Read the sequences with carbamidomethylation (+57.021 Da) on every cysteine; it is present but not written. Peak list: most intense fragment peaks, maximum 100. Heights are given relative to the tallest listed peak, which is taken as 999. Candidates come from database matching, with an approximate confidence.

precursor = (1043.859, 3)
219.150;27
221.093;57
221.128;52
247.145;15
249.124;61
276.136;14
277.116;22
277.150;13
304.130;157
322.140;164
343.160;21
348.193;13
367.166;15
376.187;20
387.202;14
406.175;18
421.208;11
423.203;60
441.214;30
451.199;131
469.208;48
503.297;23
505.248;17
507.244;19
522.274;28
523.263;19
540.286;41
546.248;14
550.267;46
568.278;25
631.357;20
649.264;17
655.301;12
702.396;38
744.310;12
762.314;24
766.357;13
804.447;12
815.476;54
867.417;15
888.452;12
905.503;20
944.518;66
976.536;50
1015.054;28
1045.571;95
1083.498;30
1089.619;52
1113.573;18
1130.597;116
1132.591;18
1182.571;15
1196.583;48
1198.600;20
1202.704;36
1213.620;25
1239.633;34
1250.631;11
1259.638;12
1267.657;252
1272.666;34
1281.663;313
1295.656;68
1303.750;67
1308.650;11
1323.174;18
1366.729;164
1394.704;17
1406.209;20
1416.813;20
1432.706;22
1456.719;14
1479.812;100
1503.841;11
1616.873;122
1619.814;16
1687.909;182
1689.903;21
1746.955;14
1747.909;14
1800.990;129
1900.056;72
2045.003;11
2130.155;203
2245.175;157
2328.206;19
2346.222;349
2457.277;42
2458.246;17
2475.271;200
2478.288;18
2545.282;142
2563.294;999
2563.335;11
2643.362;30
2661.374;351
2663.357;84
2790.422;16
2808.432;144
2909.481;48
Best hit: GYTFVSETDTEVIAHLVHWELAQGGTLR
ID confidence: very strong
Not ruled out: none
Molecular formula: C141H213N37O44 | Theoretical neutral mass: 3128.5567 Da | Bonds covered: 22 of 27 | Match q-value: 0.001 | Protein match: Glutamine--fructose-6-phosphate aminotransferase [isomerizing] (glmS, A0A7H8UBY8) | Residues: 116-143 | Neutral mass: 3128.555 Da
Explained peaks: 2661.374 [y(24)]; 2346.222 [y(21)]; 1281.663 [y(23)²⁺]; 1267.657 [y(11)]; 2130.155 [y(19)]; 2475.271 [y(22)]; 1687.909 [y(15)]; 322.140 [b(3)]; 1366.729 [y(12)]; 304.130 [b(3)-H2O]; 2245.175 [y(20)]; 2808.432 [y(25)]; 2545.282 [y(23)-NH3]; 451.199 [b(4)-H2O]; 1800.990 [y(16)]; 1616.873 [y(14)]; 1130.597 [y(10)]; 1479.812 [y(13)]; 1900.056 [y(17)]; 944.518 [y(9)]; 249.124 [internal TF]; 221.093 [b(2)]; 815.476 [y(8)]; 221.128 [internal TF-CO]; 2909.481 [y(26)]; 469.208 [b(4)]; 550.267 [b(5)-H2O]; 2457.277 [y(22)-H2O]; 540.286 [a(5)]; 702.396 [y(7)]; 2643.362 [y(24)-H2O]; 441.214 [a(4)]; 1015.054 [y(18)²⁺]; 219.150 [internal FV-CO]; 568.278 [b(5)]; 503.297 [y(5)]; 631.357 [y(6)]; 2328.206 [y(21)-H2O]; 1113.573 [y(10)-NH3]; 2458.246 [y(22)-NH3]; 2790.422 [y(25)-H2O]; 247.145 [internal FV]; 348.193 [internal TFV]; 1250.631 [y(11)-NH3]

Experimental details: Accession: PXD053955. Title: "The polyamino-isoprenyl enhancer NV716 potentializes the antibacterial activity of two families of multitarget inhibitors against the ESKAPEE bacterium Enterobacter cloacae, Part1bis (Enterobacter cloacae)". Biological source: Enterobacter cloacae. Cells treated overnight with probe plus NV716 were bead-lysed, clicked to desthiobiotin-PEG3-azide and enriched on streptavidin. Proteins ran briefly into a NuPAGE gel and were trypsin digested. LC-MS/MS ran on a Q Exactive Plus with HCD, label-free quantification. The sample: strain: ATCC 23355; material: cell lysate; extract: streptavidin enrichment of click-labelled proteins. Protease for the digest: trypsin. The peptides were measured on Q Exactive Plus. Fragment peaks have been charge-reduced to 1+ wherever their charge could be determined.